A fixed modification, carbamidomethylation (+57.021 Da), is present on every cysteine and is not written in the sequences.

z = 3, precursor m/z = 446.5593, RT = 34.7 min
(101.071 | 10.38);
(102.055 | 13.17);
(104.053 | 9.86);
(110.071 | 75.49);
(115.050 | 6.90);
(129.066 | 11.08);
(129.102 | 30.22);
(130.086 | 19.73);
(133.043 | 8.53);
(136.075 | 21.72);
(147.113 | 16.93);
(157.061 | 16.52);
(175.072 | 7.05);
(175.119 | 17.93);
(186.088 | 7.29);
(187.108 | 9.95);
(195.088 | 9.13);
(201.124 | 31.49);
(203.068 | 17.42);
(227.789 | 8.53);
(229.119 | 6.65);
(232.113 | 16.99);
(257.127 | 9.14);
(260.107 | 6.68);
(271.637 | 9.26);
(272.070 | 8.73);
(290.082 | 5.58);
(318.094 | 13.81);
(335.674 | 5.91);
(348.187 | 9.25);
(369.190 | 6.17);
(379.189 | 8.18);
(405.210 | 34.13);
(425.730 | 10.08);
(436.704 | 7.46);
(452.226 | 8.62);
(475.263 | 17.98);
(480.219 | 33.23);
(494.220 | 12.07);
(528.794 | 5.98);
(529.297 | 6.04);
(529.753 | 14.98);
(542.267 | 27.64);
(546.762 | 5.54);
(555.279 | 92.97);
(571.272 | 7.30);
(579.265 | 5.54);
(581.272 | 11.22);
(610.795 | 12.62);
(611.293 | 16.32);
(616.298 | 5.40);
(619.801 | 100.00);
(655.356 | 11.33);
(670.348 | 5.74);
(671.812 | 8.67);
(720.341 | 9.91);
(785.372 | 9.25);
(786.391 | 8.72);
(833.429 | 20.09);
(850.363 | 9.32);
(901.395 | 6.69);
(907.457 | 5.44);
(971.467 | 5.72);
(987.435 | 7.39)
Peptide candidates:
- VECVLRENYR, probability 0.99
Molecular formula: C56H92N18O18S
From protein: Regucalcin (Rgn, Q64374)
Protein's organism: Mus musculus
Precursor neutral mass: 1336.656 Da
Stretches of unproven order: N8-Y9
Fragment annotation:
m/z 619.801: y9++
m/z 555.279: y8++
m/z 201.124: a2+
m/z 136.075: Imm-Y
m/z 833.429: y6-NH3+
m/z 475.263: y7++
m/z 175.119: y1+
m/z 611.293: y9-NH3++
m/z 102.055: Imm-E
m/z 610.795: y9-H2O++
m/z 581.272: y4+
m/z 425.730: y6++
m/z 720.341: y5-NH3+
m/z 452.226: y3+
m/z 133.043: Imm-C(cam)
m/z 229.119: b2+
m/z 369.190: y5++
m/z 546.762: y8-NH3++
Likely also present: VSDDVYRNHVAGQMLHGGGSK (5+, m/z 446.22): y1+ 147.113, b2+ 187.108, y4+ 348.187, y5+ 405.210, y6+ 542.267, y7+ 655.356, y8+ 786.391

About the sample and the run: Sample from Mus musculus. Tissue powder lysed in guanidine hydrochloride, reduced, alkylated, trypsin digested, SPE desalted; nanoLC on 50 cm C18 column, Orbitrap Exploris 480, BoxCar DDA acquisition for individual samples; high-pH fractionated pooled library acquired by DDA. The proteins had been digested by trypsin. Instrument: Orbitrap Exploris 480 (fragmentation by HCD).